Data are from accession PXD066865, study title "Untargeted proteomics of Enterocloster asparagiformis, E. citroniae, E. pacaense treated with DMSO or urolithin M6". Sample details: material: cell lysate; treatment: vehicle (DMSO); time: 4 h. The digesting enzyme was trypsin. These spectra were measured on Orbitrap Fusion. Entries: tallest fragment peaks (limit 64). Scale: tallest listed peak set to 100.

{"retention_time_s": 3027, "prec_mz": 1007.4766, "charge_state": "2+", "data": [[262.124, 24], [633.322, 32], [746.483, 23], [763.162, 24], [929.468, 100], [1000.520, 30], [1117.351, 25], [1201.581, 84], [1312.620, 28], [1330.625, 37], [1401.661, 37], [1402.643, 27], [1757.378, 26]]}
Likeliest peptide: ANEGIQAEGGSAPAQTGAAGEK (prob. 0.90)
Modified residues: none | Chemical formula: C81H132N26O34 | Share of listed intensity explained: 64% | Backbone bonds with an ion: 5 of 21 | Neutral mass: 2012.939 Da
Peak annotations:
633.322  y7
929.468  y10 +PAQ
1201.581  y14
1330.625  y15 +E
1401.661  y16 +A
1312.620  y15-H2O